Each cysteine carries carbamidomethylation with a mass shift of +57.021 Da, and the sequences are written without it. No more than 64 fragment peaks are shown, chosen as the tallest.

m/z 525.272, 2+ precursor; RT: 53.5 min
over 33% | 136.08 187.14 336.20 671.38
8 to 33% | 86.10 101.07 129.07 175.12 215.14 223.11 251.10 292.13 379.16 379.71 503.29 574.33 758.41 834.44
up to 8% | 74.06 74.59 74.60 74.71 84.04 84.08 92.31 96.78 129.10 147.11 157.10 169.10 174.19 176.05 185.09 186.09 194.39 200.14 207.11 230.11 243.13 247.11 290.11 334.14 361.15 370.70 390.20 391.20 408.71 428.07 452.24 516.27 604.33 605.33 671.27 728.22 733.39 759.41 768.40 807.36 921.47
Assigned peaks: 175.12 is y1, 503.29 is y4, 574.33 is y5, 671.38 is y6, 336.20 is y6++, 758.41 is y7, 379.71 is y7++, 129.07 is b2, 292.13 is b3, 379.16 is b4, 370.70 is y7-H2O++, 452.24 is y8-H2O++, 361.15 is b4-H2O, 101.07 is a2, 516.27 is precursor-H2O++, 157.10 is int SP-CO, 169.10 is int PA, 185.09 is int SP, 223.11 is int YS-CO, 251.10 is int YS, 84.04 is immonium Q-NH3, 86.10 is immonium L/I, 136.08 is immonium Y
Call: GAYSPASQIR
ID confidence: 0.99
Chemical formula: C45H72N14O15; Monoisotopic mass: 1048.5302 Da; Share of listed intensity explained: 72%; Cleavages seen: 6 of 9; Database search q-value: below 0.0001; Protein's organism: Escherichia coli; Observed mass: 1048.529 Da

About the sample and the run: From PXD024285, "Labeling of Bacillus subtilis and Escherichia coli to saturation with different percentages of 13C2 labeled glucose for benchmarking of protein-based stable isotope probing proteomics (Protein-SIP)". The study's record names Escherichia coli and Bacillus subtilis subsp. subtilis 6051-HGW. Sample details: strain: K12; material: cells; medium: M9 minimal medium with glucose; treatment: glucose-2-13C labeling; dose: 0% 13C2 glucose (natural abundance). The proteins underwent trypsin digestion. Note that the data were acquired on Q Exactive Plus with HCD fragmentation.